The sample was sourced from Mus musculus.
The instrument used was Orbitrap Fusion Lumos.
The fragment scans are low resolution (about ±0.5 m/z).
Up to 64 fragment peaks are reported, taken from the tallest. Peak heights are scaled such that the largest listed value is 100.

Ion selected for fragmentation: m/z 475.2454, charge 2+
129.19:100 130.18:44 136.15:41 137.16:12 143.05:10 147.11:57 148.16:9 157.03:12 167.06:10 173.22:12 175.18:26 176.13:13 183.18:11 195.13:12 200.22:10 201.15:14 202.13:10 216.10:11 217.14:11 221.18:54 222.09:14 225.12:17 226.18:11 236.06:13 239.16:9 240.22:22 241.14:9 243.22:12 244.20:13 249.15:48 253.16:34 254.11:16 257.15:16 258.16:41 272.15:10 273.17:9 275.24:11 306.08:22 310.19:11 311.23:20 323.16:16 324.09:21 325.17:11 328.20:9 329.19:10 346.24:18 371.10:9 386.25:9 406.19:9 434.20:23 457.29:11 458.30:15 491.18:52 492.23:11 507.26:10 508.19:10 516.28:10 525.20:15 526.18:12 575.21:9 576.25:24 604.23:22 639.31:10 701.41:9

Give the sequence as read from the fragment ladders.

The precursor at m/z 475.2454, charge 2+, has a neutral mass of 948.476 Da.

y ions read from the C-terminal end; the starting point is water plus a proton (19.018):
y1 147.11: +128.09 = K/Q
y2 275.24: +128.13 = K/Q
y3 346.24: +71.00 = A
y5 516.28: +170.04 = a gap consistent with A + V, or G + L/I
y7 701.41: +185.13 = a gap consistent with A + N, or G + K/Q
Whole peptide (MH+) minus the last y ion: 248.07 = a gap consistent with F + T, or M(+15.99) + T

b series read N-terminus first; origin at a proton (1.007):
b2 249.15: +248.14 = a gap consistent with F + T, or M(+15.99) + T
b3 306.08: +56.93 = G
b4 434.20: +128.12 = K/Q
b5 491.18: +56.98 = G
b6 604.23: +113.05 = L/I
Difference between MH+ less water and the last b ion: 327.24 = a gap, not read here

Reading, N- to C-terminus: {248.14}G(K/Q)GLA(K/Q)(K/Q) (unresolved stretches are given as masses). Mass does not tell L from I, so L stands for either.

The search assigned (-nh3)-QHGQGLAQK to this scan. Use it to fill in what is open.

Gap 248.14 -> (-nh3)-QH (248.091)
Peptide mass: 948.478 Da (calculated).

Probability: 99%
Ions assigned: y1-H2O (129.19); y1 (147.11); a2 (221.18); b2 (249.15); y2-H2O (257.15); y2 (275.24); b3 (306.08); y3-H2O (328.20); y3 (346.24); b4 (434.20); b5 (491.18); b5 iso1 (492.23); y5 (516.28); b6 (604.23); y7 (701.41)